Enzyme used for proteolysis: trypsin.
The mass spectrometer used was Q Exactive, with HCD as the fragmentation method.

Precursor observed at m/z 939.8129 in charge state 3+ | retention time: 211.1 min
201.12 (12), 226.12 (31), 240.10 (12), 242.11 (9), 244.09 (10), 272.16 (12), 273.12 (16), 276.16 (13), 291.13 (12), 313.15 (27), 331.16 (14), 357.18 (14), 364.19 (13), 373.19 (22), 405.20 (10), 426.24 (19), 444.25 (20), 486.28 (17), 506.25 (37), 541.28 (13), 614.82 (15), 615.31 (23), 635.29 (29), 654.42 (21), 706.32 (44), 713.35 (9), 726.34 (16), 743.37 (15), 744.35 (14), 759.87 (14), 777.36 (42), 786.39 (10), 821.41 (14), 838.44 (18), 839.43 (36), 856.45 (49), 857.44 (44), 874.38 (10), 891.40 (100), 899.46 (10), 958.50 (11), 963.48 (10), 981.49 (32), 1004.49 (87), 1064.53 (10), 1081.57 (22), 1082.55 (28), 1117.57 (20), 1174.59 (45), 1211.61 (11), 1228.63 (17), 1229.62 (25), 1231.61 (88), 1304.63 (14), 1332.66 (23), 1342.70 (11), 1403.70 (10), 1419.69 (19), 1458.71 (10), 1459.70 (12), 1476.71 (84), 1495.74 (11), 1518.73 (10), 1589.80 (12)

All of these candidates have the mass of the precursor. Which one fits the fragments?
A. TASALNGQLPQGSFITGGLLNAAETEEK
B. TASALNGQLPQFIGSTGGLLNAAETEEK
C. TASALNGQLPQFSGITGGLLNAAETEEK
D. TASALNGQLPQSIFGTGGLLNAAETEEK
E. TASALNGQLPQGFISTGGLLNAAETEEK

Answer: B
Matched b and y ions stand at 19 for A, 23 for B, 21 for C, 19 for D and 20 for E.

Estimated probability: 99%
Peak labels: 891.40 is y8, 1231.61 is y12, 1004.49 is y9, 1476.71 is y15, 856.45 is b9, 1174.59 is y11, 706.32 is y6, 777.36 is y7, 506.25 is y4, 839.43 is b9-NH3, 981.49 is y19++, 226.12 is int. PQ, 635.29 is y5, 313.15 is b4-H2O, 1229.62 is b12 isotope, 1332.66 is y13, 615.31 is b7, 373.19 is int. PQF, 1081.57 is b11, 1117.57 is y10, 444.25 is b5, 1419.69 is y14, 426.24 is b5-H2O, 838.44 is b9-H2O, 1228.63 is b12, 726.34 is b8-NH3, 743.37 is b8, 331.16 is b4, 276.16 is y2, 272.16 is int. SAL, 1459.70 is y15-H2O isotope, 1589.80 is y16, 1211.61 is b12-NH3, 1064.53 is b11-NH3, 405.20 is y3, 874.38 is y8-NH3, 1458.71 is y15-H2O, 242.11 is b3-H2O